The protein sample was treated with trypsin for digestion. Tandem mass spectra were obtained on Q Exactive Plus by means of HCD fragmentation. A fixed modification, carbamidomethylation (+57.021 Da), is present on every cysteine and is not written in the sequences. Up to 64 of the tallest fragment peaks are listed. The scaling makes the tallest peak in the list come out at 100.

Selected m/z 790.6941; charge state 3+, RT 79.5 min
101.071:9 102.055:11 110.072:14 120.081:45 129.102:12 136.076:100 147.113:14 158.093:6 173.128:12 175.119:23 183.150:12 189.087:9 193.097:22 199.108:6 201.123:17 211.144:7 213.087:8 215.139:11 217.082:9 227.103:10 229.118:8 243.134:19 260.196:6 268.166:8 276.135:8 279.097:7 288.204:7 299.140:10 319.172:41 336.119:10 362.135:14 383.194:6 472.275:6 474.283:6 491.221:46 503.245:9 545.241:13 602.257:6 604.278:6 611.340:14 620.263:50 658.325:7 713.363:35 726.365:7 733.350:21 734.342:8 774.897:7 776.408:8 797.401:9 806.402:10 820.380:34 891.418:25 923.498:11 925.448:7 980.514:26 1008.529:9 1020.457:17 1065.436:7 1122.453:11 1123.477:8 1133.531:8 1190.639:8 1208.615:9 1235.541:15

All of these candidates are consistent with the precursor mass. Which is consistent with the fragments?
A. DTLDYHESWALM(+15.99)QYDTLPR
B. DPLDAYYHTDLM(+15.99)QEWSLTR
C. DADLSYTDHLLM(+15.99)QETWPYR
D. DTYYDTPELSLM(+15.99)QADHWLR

Candidate D.

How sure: very high, 99%
Peak labels: y1 (175.119) | y2 (288.204) | y3 (474.283) | y4 (611.340) | y5 (726.365) | y6 (797.401) | y13^2+ (806.402) | b2 (217.082) | y1-NH3 (158.093) | y10-CH4SO (1208.615) | b3-H2O (362.135) | a2 (189.087) | Q immonium (101.071) | E immonium (102.055) | H immonium (110.072) | Y immonium (136.076)